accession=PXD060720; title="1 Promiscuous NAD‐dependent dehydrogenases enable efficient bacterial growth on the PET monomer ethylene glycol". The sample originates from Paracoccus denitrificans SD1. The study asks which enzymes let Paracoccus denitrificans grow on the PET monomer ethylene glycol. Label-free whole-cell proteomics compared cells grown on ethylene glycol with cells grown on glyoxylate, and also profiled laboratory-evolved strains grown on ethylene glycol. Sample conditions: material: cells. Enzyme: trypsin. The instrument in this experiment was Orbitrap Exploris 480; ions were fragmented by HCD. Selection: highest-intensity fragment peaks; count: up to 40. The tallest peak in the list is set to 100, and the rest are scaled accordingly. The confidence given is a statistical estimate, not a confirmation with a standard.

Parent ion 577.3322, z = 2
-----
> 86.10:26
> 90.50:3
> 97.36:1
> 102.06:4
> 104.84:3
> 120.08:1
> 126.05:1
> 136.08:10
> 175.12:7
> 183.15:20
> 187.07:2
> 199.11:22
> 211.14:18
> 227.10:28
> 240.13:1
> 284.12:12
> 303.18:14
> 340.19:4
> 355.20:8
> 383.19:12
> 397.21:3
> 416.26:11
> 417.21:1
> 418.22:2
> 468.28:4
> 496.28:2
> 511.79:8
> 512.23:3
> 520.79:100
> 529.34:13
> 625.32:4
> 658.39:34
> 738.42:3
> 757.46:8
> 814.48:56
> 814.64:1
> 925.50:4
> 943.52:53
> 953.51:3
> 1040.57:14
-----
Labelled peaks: 175.12 -> y1 +R, 303.18 -> y3 +GA, 416.26 -> y4 +I, 529.34 -> y5 +L, 658.39 -> y6 +E, 757.46 -> y7 +V, 814.48 -> y8 +G, 943.52 -> y9 +E, 1040.57 -> y10 +P, 520.79 -> y10²⁺, 211.14 -> b2 +LP, 340.19 -> b3 +E, 397.21 -> b4 +G, 496.28 -> b5 +V, 625.32 -> b6 +E, 925.50 -> y9-H2O, 511.79 -> y10-H2O²⁺, 183.15 -> a2, 468.28 -> a5, 187.07 -> internal-EG, 199.11 -> internal-PE-CO, 227.10 -> internal-PE, 284.12 -> internal-PEG, 383.19 -> internal-PEGV, 512.23 -> internal-PEGVE, 86.10 -> immonium L/I, 102.06 -> immonium E
Sequences that fit:
1) LPEGVELIGAR, probability 99%
Precursor mass error: -0.4 ppm
Intensity explained: 93%
Bonds covered: 9 of 10
Protein match: DNA gyrase subunit A (gyrA, A1B8T7)
Position in protein: 688-698
Protein's organism: Paracoccus denitrificans
Neutral mass: 1152.650 Da
Order not shown by the fragments: G9-A10